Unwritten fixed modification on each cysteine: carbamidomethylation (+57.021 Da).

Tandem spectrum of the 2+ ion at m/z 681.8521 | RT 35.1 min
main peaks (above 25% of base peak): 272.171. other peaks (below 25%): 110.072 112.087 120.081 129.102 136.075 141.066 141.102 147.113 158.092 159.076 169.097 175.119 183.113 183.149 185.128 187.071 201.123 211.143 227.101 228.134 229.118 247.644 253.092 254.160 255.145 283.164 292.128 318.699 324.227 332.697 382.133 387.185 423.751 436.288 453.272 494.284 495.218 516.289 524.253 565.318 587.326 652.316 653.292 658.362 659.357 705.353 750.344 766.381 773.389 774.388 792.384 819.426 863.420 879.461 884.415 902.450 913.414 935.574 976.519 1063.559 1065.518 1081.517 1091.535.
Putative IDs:
1. IN[Deamidated]ASPIIEHDPR	secure
Chemical formula: C59H95N17O20; Precursor error: -3.1 ppm; Protein: Receptor-type tyrosine-protein phosphatase-like N (PTPRN, Q16849); Precursor neutral mass: 1361.690 Da; Order not shown by the fragments: I1-N2
Fragment matches:
- 272.171: y2
- 175.119: y1
- 229.118: b2
- 976.519: b9
- 705.353: internal PIIEHD
- 1091.535: b10
- 187.071: internal N[Deamidated]A
- 159.076: internal AS
- 255.145: y2-NH3
- 141.066: internal AS-H2O
- 495.218: internal IEHD
- 158.092: y1-NH3
- 766.381: y6
- 211.143: internal PI
- 183.149: internal PI-CO
- 201.123: a2
- 254.160: y2-H2O
- 453.272: internal PIIE
- 110.072: immonium H
- 653.292: y5
- 324.227: internal PII
- 382.133: internal EHD
- 253.092: internal HD
- 524.253: y4
- 879.461: y7
- 1063.559: y9
- 387.185: b4
- 112.087: immonium R-NH3

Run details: The sample under study is from Homo sapiens. Fragmentation method: HCD.